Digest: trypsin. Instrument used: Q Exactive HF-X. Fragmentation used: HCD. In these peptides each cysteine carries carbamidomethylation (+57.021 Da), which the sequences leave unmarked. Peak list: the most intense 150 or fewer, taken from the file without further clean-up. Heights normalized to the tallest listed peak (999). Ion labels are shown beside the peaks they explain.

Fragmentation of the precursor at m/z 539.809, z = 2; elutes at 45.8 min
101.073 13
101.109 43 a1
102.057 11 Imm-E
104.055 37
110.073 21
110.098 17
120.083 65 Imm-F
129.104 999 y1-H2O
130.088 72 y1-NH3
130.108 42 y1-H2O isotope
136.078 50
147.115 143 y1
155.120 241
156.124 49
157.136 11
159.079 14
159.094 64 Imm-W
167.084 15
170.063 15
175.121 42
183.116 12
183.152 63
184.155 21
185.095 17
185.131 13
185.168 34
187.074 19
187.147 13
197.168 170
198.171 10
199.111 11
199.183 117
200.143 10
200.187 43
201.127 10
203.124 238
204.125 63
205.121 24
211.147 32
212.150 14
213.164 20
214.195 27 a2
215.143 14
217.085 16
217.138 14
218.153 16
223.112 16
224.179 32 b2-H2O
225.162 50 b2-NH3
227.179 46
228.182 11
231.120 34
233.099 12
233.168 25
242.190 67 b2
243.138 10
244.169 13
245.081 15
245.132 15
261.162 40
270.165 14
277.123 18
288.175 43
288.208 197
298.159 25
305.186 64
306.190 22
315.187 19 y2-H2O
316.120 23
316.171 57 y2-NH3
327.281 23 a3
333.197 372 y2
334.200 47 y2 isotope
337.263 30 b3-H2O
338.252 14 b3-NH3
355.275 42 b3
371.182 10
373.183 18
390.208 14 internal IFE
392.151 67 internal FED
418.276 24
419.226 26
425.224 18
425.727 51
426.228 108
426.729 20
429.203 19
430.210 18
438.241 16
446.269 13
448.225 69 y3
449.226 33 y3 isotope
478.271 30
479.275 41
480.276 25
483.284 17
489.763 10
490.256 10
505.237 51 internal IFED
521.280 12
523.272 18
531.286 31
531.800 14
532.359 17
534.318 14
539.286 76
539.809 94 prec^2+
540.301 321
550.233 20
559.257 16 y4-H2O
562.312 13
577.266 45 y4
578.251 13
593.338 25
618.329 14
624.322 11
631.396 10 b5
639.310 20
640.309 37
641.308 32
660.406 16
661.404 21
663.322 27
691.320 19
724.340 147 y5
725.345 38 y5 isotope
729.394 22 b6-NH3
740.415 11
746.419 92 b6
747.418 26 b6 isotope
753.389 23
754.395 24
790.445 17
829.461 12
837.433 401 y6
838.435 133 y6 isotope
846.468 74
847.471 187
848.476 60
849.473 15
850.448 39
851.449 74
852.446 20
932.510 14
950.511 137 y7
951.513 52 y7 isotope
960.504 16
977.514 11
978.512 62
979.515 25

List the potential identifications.
KIIFEDWK
Match probability: 0.99
Probable second peptide in the scan: VMGEELLTGK (2+), giving b2 231.120, y3 305.186, y6 660.406, y8 846.468, y9 977.514